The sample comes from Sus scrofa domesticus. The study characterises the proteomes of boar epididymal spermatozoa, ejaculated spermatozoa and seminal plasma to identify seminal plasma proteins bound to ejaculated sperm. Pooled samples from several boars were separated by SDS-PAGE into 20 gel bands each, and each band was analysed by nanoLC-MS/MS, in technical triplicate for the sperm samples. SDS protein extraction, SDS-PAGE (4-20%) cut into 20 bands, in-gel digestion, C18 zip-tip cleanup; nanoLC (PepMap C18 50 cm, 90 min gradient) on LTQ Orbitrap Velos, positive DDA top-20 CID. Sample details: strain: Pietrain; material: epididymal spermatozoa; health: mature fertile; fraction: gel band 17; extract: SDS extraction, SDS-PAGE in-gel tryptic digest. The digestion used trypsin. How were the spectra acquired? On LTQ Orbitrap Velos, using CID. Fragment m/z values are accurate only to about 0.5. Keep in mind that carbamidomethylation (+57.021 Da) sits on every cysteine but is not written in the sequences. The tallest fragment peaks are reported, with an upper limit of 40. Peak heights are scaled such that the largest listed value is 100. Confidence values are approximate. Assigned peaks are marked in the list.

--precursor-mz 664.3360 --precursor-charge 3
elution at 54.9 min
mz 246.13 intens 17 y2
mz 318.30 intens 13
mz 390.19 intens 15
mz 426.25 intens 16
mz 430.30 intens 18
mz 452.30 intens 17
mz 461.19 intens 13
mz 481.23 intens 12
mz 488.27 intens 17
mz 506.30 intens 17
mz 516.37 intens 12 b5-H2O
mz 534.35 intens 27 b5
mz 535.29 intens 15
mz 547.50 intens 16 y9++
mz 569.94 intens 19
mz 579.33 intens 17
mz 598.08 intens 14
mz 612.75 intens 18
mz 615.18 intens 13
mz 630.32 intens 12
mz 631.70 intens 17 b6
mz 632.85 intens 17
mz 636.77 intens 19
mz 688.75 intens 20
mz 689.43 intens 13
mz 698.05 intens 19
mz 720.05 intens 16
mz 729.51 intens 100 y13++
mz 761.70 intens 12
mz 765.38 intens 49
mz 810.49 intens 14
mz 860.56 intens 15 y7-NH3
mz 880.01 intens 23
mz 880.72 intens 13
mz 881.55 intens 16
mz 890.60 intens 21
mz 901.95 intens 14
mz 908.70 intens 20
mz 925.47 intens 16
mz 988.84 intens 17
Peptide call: VLSYAPGPLDTDM[+15.9949]QQIAR
Confidence: fairly confident, 90%
Modifications: oxidation on M13 | Formula: C86H139N23O29S | Theoretical neutral mass: 1989.9830 Da | Observed mass: 1989.986 Da | Order not fixed by the main ion series: V1-A5, G7-L9, D10-I16, A17-R18